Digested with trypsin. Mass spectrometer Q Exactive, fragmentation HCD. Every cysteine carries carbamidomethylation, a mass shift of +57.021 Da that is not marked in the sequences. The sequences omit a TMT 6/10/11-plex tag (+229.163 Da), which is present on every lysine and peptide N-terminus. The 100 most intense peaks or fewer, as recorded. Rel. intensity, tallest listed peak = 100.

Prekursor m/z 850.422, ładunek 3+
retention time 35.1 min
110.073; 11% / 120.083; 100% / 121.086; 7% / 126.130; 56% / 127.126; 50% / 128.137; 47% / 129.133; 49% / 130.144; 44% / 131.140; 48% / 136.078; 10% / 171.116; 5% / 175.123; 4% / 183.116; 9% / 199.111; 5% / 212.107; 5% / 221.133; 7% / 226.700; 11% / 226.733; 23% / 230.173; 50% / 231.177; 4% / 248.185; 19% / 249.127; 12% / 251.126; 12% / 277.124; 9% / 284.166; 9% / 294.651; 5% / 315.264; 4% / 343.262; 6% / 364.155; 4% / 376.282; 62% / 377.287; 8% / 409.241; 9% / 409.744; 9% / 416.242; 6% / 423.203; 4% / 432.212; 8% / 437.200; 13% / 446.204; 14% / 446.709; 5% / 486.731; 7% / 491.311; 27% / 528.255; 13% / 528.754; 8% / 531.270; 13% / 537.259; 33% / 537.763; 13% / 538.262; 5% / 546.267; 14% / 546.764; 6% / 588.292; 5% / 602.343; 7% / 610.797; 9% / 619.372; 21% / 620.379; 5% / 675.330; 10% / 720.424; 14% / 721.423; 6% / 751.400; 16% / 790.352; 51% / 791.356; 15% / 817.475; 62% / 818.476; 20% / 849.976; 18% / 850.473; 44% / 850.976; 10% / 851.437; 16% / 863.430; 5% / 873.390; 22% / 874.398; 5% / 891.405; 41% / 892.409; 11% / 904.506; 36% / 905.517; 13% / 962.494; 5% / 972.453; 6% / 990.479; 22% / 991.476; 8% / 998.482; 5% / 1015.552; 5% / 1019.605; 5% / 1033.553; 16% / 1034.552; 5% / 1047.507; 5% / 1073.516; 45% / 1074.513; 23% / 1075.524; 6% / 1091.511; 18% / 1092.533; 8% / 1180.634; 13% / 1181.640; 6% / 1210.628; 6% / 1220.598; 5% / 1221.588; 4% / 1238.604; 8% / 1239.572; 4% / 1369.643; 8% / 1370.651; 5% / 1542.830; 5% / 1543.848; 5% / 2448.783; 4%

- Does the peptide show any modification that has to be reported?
  No, none.

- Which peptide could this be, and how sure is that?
  ADDGSDTVTFMFESPTQDK
Assignment confidence: 0.99

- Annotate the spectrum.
  immonium F 120.083 | y5 817.475 | y1 376.282 | reporter ion 126.130 | b6 790.352 | cleaved tag 230.173 | reporter ion 127.126 | reporter ion 129.133 | reporter ion 131.140 | reporter ion 128.137 | b9-H2O 1073.516 | reporter ion 130.144 | b7 891.405 | y6 904.506 | y2 491.311 | b9-H2O iso1 1074.513 | b7-H2O 873.390 | b8 990.479 | y3 619.372 | y5 iso1 818.476 | y7 1033.553 | b6 iso1 791.356 | y4 720.424 | b3 531.270 | y6 iso1 905.517 | y8 1180.634 | internal TF 249.127 | b7 iso1 892.409 | b5 675.330 | internal FE 277.124 | y5²⁺ 409.241 | y5²⁺ iso1 409.744 | b8 iso1 991.476 | b11 1369.643 | b10 1238.604 | y1 iso1 377.287 | immonium F iso1 121.086 | y3-NH3 602.343 | internal TF-CO 221.133 | b2 416.242 | y4 iso1 721.423 | b9-H2O iso2 1075.524 | y8 iso1 1181.640 | internal PT-CO 171.116 | b7-H2O iso1 874.398 | y7-H2O 1015.552 | y7 iso1 1034.552 | y3 iso1 620.379 | b4 588.292 | internal PT 199.111 | b11 iso1 1370.651 | cleaved tag iso1 231.177 | internal FES 364.155

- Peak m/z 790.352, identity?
  That peak, m/z 790.352, is b6: the first 6 residues (ADDGSD), charge 1+.

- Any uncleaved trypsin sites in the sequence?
  It has none.

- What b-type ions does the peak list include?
  b2, b3, b4, b5, b6, b7, b8, b10 and b11.